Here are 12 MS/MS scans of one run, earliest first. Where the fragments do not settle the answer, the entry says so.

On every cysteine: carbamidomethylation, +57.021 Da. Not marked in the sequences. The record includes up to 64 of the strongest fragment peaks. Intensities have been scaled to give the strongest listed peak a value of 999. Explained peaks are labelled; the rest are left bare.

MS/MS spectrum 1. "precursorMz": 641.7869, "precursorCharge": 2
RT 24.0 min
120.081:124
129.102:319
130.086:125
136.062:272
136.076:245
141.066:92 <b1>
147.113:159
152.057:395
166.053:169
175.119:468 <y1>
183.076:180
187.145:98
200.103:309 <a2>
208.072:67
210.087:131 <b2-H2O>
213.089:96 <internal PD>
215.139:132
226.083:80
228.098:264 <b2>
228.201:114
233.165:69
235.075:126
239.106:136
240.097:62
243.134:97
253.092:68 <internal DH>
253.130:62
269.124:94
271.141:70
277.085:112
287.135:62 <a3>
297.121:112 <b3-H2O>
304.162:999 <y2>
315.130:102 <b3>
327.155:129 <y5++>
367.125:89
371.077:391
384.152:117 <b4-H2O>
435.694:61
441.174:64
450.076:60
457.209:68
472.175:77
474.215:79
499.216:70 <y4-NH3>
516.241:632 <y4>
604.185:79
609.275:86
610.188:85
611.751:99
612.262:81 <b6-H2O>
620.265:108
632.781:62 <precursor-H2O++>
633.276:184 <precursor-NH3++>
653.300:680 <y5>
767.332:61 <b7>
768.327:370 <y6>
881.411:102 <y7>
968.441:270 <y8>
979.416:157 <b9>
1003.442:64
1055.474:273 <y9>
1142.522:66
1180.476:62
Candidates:
* [Delta:H(2)C(2)]-NSSSLDHPDER	90%
Mods: an acetaldehyde adduct on the N-terminus; Error: +0.5 ppm; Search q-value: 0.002

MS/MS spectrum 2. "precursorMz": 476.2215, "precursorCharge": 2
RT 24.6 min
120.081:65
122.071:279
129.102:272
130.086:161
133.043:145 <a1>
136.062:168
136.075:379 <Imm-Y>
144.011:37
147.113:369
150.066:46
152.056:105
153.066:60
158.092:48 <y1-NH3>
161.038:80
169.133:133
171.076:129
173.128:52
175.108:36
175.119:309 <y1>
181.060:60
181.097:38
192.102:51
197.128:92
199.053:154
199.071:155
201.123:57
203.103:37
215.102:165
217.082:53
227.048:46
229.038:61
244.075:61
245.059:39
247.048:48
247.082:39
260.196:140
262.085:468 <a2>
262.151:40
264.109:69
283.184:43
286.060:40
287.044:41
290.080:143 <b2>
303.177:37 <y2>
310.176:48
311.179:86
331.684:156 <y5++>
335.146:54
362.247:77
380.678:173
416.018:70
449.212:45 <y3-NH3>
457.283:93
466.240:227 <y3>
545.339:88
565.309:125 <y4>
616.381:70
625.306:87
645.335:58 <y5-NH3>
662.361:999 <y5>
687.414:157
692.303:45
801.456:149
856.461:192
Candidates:
* CEPVYQR	99%
Mods: only the fixed ones; Formula: C40H62N12O13S; Error: +0.5 ppm; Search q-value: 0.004; Termini: one end was not made by the enzyme

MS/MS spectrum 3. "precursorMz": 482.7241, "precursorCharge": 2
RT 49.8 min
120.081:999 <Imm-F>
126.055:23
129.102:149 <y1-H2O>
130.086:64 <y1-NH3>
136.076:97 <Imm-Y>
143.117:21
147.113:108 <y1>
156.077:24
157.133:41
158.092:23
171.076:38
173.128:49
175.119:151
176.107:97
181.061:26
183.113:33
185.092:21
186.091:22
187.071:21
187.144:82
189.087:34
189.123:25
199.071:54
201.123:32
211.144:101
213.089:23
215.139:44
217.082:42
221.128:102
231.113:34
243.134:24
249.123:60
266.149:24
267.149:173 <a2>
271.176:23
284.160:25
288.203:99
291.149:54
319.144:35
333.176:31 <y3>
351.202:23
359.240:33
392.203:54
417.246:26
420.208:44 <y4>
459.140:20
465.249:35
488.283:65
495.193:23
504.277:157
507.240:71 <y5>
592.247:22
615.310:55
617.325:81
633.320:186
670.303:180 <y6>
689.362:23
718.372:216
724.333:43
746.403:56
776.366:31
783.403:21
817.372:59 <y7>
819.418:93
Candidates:
* FFYSSGEK	95%
Mods: none; Formula: C46H61N9O14; Error: -0.2 ppm; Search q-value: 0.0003; Termini: one end was not made by the enzyme

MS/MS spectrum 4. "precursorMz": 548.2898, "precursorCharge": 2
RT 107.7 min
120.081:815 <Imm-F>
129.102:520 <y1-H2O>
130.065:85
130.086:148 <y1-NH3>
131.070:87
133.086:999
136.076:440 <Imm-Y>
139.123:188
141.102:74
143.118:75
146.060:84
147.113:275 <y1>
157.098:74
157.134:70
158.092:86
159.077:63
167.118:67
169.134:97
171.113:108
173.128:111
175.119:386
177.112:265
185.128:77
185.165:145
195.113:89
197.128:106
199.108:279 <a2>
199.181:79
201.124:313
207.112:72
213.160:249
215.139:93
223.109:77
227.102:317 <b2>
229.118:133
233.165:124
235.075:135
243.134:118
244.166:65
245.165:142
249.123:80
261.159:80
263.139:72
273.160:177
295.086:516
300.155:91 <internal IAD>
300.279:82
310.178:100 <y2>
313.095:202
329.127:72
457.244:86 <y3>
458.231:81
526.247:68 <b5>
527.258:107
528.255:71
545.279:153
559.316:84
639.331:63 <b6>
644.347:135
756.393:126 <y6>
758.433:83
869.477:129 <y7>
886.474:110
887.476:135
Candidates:
* PEIADLFYK	99%
Mods: none; Formula: C53H78N10O15; Error: +0.2 ppm; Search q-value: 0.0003; Termini: one end was not made by the enzyme

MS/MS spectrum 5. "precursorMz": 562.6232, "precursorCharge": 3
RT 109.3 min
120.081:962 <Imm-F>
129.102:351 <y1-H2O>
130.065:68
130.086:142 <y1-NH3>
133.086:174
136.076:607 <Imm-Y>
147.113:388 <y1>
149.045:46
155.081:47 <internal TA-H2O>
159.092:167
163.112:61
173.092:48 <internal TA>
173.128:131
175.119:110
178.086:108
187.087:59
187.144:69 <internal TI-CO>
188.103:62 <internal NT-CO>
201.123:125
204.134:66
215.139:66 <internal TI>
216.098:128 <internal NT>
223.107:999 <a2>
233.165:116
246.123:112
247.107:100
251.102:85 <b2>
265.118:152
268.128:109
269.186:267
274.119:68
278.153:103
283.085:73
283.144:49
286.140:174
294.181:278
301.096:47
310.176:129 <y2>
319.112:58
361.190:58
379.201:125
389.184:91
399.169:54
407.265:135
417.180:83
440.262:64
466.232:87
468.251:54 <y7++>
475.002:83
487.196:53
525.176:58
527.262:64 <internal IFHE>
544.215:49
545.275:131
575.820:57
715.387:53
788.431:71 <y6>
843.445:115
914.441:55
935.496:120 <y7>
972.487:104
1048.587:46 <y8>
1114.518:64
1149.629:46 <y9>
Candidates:
* SYNTATIFHELVYK	99%
Mods: none; Formula: C79H116N18O23; Error: +1.0 ppm; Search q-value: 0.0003; Termini: one end was not made by the enzyme

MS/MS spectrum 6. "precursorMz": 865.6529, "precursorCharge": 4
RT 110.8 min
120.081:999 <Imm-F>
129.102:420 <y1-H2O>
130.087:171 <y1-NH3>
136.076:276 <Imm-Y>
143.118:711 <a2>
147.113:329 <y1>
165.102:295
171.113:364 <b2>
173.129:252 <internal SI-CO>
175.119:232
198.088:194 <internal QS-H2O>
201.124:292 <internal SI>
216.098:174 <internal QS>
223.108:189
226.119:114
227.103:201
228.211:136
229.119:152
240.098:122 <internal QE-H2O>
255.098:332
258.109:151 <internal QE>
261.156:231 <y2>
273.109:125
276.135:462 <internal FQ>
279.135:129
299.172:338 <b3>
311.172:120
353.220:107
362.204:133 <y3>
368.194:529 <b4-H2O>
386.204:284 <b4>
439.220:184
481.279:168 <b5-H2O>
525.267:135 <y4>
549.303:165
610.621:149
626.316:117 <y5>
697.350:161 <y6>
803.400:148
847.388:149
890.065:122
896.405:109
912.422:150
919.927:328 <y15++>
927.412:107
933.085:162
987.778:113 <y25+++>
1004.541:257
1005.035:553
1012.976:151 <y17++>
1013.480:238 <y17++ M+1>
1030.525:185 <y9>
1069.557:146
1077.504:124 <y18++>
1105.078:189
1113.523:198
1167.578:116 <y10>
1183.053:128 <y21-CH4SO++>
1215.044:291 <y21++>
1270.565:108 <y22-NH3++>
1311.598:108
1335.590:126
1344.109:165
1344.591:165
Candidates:
* GLQSIFQEQGM[Oxidation]AESVHTW[Trp->Kynurenin]QDHGYLATYTNK	80%

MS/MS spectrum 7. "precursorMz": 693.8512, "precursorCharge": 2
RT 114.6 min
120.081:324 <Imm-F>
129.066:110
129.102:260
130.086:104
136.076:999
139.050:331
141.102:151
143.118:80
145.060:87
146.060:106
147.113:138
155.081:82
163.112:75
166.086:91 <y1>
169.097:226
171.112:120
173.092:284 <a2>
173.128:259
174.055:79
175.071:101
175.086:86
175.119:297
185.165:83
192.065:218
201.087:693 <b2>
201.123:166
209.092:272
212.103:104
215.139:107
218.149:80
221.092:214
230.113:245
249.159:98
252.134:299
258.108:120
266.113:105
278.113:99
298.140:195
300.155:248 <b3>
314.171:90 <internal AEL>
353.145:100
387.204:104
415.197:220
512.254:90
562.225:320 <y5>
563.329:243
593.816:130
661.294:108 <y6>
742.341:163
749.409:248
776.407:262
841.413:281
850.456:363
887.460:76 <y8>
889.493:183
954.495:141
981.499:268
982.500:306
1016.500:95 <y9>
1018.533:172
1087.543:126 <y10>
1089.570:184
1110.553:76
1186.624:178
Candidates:
* AEVAELLVHSGDF	99%
Mods: none; Formula: C62H95N15O21; Error: +3.7 ppm; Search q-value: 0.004; Termini: one end was not made by the enzyme

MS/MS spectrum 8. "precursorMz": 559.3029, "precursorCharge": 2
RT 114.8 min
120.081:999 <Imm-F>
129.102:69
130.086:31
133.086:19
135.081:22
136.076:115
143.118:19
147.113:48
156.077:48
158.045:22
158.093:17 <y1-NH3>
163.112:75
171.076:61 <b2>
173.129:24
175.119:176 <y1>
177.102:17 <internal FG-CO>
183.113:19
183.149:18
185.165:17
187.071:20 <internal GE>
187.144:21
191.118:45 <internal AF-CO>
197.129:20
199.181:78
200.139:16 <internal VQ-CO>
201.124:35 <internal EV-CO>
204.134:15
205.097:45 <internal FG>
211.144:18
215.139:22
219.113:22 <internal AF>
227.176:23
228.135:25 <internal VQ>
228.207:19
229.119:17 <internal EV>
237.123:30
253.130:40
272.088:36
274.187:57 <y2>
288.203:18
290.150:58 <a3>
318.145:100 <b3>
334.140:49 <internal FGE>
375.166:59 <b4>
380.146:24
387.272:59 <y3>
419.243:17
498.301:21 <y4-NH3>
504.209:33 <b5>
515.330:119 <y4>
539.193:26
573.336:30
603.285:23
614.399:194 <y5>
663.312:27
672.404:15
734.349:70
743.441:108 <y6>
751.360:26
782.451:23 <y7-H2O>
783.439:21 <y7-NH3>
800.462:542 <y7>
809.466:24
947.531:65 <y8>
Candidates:
* [Acetyl]-GAFGEVQLVR	90%
Mods: acetylation on the N-terminus; Formula: C50H80N14O15; Error: -1.4 ppm; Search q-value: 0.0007

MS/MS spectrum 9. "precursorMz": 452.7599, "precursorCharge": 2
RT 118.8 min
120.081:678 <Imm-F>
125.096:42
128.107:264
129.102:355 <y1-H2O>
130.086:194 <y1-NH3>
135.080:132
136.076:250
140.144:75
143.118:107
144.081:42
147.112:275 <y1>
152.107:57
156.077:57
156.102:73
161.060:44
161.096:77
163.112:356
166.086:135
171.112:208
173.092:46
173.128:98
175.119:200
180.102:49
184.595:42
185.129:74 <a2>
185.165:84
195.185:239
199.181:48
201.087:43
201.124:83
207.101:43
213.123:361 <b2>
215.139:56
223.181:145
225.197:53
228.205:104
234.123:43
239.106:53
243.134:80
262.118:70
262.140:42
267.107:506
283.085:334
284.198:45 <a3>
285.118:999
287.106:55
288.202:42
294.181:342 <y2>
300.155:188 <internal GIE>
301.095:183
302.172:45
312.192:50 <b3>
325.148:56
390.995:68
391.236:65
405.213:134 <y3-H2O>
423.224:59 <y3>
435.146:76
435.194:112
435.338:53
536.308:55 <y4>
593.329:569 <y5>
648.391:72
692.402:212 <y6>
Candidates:
* [Acetyl]-GLVGIEFK	85%
Mods: acetylation on the N-terminus; Formula: C43H69N9O12; Error: -1.5 ppm; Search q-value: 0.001

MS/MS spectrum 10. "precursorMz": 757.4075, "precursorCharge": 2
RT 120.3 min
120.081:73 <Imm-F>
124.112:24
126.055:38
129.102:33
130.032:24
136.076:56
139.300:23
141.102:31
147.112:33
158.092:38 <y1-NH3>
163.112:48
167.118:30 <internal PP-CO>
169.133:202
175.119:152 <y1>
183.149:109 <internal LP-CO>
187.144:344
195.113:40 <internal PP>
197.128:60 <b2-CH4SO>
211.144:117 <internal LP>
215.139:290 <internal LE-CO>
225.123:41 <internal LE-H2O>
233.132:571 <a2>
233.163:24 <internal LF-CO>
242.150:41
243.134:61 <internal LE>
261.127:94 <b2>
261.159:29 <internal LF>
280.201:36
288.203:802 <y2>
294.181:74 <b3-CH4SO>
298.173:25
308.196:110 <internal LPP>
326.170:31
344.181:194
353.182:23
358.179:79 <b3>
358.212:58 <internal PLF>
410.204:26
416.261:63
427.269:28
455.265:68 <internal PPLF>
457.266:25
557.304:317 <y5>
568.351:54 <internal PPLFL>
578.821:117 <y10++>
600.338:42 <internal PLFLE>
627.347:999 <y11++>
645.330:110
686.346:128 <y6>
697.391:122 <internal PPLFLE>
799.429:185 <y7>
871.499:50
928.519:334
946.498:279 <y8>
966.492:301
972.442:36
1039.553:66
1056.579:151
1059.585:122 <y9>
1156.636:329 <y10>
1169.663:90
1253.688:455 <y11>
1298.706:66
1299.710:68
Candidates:
* M[Oxidation]LPPLFLEPGDLR	99%
Mods: oxidation on M1; Formula: C70H112N16O19S; Error: -0.4 ppm; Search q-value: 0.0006; Termini: one end was not made by the enzyme

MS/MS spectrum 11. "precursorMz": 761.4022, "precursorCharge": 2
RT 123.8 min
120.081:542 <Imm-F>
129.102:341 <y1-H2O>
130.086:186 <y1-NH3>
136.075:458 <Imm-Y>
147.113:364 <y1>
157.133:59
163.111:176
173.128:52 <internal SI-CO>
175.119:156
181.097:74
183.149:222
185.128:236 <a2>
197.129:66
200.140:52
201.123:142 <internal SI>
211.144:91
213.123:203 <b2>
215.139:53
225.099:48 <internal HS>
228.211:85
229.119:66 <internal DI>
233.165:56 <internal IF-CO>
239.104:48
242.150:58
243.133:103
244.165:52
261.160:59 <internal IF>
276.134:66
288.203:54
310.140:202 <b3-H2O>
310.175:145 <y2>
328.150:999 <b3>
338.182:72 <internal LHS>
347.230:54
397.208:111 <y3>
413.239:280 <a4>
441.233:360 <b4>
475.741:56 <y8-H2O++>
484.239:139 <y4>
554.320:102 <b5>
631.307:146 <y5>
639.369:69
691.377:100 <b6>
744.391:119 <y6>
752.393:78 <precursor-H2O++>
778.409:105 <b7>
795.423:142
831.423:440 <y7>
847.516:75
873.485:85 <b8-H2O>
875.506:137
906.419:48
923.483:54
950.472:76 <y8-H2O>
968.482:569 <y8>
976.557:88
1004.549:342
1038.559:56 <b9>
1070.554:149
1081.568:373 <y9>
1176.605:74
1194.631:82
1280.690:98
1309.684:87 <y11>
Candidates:
* [Delta:H(2)C(2)]-VSDILHSIFSSYK	90%
Mods: an acetaldehyde adduct on the N-terminus; Error: +1.5 ppm; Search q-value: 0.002

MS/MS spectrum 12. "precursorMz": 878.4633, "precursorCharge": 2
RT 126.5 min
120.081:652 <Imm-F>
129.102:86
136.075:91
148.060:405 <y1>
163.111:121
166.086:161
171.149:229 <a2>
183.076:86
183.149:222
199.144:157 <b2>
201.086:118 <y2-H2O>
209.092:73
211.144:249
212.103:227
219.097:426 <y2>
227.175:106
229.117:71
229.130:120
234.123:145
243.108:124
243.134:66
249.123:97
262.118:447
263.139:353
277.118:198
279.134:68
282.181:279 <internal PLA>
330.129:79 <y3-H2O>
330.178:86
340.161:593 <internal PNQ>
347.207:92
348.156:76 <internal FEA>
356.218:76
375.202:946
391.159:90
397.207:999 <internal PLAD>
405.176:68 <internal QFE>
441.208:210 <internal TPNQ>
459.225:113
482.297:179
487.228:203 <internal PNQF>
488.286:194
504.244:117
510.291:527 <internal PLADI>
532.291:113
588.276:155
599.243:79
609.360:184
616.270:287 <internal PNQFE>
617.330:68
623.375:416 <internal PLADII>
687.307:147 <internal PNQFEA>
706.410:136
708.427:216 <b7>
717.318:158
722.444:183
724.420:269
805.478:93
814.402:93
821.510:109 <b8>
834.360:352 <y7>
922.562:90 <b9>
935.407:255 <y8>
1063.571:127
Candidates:
* VVPLADIITPNQFEAE	85%
Mods: none; Formula: C80H126N18O26; Error: +1.7 ppm; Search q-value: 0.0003; Termini: one end was not made by the enzyme

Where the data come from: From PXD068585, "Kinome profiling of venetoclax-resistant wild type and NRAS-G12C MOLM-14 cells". organism=Homo sapiens. The study asks how acute myeloid leukemia cells become resistant to venetoclax and gilteritinib, with RAS pathway stimulation as the suspected cause. Kinome profiling by multiplexed kinase inhibitor bead enrichment compared MOLM-14 cells with wild type or G12C-mutant NRAS, either treatment-naive or venetoclax resistant. Protease for the digest: trypsin. Spectra from Q Exactive HF, fragmentation method HCD.